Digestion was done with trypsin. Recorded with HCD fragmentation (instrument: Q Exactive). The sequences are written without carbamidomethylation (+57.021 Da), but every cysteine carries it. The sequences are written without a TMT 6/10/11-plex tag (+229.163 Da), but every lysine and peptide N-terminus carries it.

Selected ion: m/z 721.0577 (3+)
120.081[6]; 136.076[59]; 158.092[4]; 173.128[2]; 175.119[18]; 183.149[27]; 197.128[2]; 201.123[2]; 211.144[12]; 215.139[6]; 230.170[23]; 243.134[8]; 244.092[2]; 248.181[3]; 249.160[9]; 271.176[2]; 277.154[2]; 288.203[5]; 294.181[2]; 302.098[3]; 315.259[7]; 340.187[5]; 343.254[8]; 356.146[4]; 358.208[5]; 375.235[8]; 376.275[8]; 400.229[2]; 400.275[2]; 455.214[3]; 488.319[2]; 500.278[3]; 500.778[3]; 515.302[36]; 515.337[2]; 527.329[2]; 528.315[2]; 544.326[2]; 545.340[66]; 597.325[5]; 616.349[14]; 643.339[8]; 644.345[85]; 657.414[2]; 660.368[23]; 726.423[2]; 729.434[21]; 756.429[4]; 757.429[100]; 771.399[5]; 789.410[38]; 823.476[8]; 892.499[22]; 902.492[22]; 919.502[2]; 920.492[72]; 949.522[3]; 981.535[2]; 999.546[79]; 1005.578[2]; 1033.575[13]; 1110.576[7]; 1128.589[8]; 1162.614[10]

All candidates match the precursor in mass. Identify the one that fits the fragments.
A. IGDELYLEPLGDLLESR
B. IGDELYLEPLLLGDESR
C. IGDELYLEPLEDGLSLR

The answer is C, IGDELYLEPLEDGLSLR. Compare the matched b and y ions: 14 for A, 14 for B and 19 for C.

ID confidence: firm, 99%
Labelled peaks: imm. Y (136.076), y1-NH3 (158.092), int LS-CO (173.128), y1 (175.119), int PL-CO (183.149), int LS (201.123), int PL (211.144), int EL-CO (215.139), cleaved tag (230.170), int EL (243.134), int LY-CO (249.160), y2-NH3 (271.176), int LY (277.154), y2 (288.203), int GDE (302.098), a1 (315.259), int LEP (340.187), b1 (343.254), y3-NH3 (358.208), y3 (375.235), b2 (400.275), int PLED (455.214), y4 (488.319), y9++ (500.278), y9++ iso1 (500.778), b3 (515.302), y5-H2O (527.329), y5-NH3 (528.315), y5 (545.340), a4 (616.349), y6-NH3 (643.339), b4 (644.345), y6 (660.368), a5 (729.434), b5 (757.429), y7-H2O (771.399), y7 (789.410), a6 (892.499), y8 (902.492), b6 (920.492), y9-H2O (981.535), y9 (999.546), a7 (1005.578), b7 (1033.575), y10-H2O (1110.576), y10 (1128.589), b8 (1162.614)